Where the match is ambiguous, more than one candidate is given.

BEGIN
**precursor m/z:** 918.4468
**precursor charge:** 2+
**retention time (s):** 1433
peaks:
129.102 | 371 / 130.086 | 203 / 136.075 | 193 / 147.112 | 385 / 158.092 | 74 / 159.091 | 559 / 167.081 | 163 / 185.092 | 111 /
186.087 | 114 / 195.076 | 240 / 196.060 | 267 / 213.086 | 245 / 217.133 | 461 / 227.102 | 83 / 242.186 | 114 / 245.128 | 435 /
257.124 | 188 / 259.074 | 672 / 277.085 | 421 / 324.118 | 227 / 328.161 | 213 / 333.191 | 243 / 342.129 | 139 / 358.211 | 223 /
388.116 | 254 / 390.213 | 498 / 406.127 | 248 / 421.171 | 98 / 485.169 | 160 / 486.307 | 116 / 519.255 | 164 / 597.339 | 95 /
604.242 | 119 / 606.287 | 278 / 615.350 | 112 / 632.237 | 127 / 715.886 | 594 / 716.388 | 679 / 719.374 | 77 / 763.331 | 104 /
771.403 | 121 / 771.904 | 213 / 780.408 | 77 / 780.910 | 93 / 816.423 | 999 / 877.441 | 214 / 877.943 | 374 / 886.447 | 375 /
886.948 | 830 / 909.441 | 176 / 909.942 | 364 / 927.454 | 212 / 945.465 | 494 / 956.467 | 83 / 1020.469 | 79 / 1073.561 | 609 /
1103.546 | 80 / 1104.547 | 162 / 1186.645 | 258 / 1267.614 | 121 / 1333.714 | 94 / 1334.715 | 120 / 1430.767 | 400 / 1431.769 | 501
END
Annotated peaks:
y(1) +K	147.112
y(2) +W	333.191
y(3) +G	390.213
y(4) +E	519.255
y(5) +S	606.287
y(6) +L	719.374
y(7) +P	816.423
y(8) +E	945.465
y(9) +K	1073.561
y(10) +L	1186.645
y(11) +F	1333.714
y(12) +P	1430.767
y(12) 2+	715.886
y(13) 2+ +E	780.408
b(2) +EM[+15.9949]	277.085
b(3) +E	406.127
b(6) +PFL	763.331
b(8) +KE	1020.469
y(1)-H2O	129.102
y(1)-NH3	130.086
y(8)-H2O	927.454
y(13)-H2O 2+	771.403
b(2)-CH4SO	213.086
b(2)-H2O	259.074
b(3)-CH4SO	342.129
b(3)-H2O	388.116
b(4)-H2O	485.169
b(5)-H2O	632.237
b(8)-CH4SO	956.467
precursor-CH4SO 2+	886.447
precursor-H2O 2+	909.441
internal-PF-CO	217.133
internal-EP	227.102
internal-LK	242.186
internal-PF	245.128
internal-PFL	358.211
internal-PFLK	486.307
internal-PFLKE	615.350
immonium W	159.091
y(12) 2+ 13C	716.388
y(13)-H2O 2+ 13C	771.904
y(13) 2+ 13C	780.910
precursor-H2O 2+ 13C	909.942
y(11) 13C	1334.715
y(12) 13C	1431.769
Best hit: EM[+15.9949]EPFLKEPLSEGWK
P(correct): 0.99
Mods: oxidation on M2; Molecular formula: C84H126N18O26S; Calculated mass: 1834.8811 Da; Matched intensity: 77%; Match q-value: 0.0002; Protein match: Putative creatinine amidohydrolase (Cst_c10320, L7VIX2); Residues: 344-358; Precursor neutral mass: 1834.879 Da; Order not shown by the fragments: E1-M2

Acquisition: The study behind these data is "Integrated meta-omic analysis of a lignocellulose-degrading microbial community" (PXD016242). Sample details: organism: SEM1b microbial consortium (Ruminiclostridium thermocellum, Coprothermobacter proteolyticus, Methanothermobacter thermautotrophicus and others); material: cells from culture; medium: spruce cellulose medium; time: 18 h. Digest: trypsin. These are HCD spectra acquired on Q Exactive.